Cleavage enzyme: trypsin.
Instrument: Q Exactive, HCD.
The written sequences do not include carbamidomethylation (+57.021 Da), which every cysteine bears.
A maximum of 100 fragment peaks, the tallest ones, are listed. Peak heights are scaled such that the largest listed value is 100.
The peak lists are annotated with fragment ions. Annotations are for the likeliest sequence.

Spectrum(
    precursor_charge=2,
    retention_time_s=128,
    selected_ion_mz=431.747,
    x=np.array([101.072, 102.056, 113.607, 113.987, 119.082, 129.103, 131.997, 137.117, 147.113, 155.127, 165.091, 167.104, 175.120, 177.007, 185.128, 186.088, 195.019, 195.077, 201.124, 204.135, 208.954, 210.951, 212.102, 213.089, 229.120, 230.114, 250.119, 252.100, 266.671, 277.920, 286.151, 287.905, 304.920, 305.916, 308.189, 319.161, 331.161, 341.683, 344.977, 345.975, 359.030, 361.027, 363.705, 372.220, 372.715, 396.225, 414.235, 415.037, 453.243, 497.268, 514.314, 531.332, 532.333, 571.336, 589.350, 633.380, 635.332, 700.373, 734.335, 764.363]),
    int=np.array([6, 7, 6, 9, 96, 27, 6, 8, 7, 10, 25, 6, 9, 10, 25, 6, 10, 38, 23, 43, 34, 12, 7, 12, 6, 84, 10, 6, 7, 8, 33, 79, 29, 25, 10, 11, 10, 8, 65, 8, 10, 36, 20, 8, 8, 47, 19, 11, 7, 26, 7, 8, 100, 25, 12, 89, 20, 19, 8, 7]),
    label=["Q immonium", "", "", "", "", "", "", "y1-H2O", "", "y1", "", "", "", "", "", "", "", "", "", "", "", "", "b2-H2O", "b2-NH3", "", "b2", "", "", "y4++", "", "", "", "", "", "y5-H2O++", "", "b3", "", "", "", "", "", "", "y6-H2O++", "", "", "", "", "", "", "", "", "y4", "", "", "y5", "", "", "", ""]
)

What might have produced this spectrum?
TQTPNR(+10)K(+8), probability 90%

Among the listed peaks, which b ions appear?
b2 and b3.